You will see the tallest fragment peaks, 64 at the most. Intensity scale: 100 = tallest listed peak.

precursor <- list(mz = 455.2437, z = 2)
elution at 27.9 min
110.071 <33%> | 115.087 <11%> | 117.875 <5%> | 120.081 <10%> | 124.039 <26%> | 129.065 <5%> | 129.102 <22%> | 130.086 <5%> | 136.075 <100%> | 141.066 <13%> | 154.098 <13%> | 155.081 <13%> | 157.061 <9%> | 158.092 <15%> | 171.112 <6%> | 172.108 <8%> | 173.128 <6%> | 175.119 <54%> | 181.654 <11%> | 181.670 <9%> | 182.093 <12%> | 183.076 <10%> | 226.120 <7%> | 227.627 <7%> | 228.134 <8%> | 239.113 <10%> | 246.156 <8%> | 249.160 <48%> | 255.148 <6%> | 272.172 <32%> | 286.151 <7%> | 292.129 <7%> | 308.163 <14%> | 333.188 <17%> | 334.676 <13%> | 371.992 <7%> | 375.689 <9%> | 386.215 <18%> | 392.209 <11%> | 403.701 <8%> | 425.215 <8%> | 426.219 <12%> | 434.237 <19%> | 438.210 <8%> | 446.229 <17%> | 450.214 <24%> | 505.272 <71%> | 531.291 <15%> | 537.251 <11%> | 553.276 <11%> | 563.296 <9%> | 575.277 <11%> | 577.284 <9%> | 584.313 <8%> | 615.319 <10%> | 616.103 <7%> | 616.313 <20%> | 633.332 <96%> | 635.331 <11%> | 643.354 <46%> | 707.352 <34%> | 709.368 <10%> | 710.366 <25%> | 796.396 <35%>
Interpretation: LYQATSAR
How sure: confident, 99%
Chemical formula: C39H64N12O13 | Theoretical neutral mass: 908.4716 Da | Matched intensity: 43% | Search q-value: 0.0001 | Neutral mass: 908.473 Da
Ions assigned:
| m/z | ion |
|---|---|
| 136.075 | immonium Y |
| 633.332 | y6 |
| 505.272 | y5 |
| 175.119 | y1 |
| 249.160 | a2 |
| 796.396 | y7 |
| 434.237 | y4 |
| 333.188 | y3 |
| 158.092 | y1-NH3 |
| 308.163 | y6-H2O²⁺ |
| 615.319 | y6-H2O |
| 246.156 | y2 |
| 292.129 | int YQ |

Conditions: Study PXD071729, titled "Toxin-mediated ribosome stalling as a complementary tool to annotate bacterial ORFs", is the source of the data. Organism: Mycobacterium tuberculosis H37Rv. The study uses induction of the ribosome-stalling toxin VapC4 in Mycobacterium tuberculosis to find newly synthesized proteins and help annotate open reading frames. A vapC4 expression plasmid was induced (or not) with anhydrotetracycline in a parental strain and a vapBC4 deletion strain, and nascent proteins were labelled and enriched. Proteolysis: trypsin. What were the spectra measured on? Orbitrap Eclipse.